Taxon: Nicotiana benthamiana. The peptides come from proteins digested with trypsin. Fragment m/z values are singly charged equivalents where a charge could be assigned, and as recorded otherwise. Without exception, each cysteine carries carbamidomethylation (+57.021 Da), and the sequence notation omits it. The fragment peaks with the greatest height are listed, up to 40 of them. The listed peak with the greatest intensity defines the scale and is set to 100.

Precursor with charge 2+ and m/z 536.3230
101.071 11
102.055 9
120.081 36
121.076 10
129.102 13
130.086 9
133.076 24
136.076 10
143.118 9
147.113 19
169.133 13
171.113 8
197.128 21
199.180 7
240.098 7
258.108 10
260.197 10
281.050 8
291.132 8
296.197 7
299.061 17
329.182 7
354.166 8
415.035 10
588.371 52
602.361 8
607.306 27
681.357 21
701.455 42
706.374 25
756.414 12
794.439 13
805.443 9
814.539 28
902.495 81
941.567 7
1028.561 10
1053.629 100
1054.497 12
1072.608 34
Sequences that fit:
  QEIISQIIK, 50%
  QEIISQILK, 50%
Observed mass: 1070.631 Da
Ions assigned (best match):
a1	101.071
immonium E	102.055
y1-H2O	129.102
y1-NH3	130.086
y1	147.113
b2-H2O	240.098
b2	258.108
y2	260.197
int. ISQ	329.182
b3-NH3	354.166
y5	588.371
b6-H2O	681.357
y6	701.455
b7-H2O	794.439
y7	814.539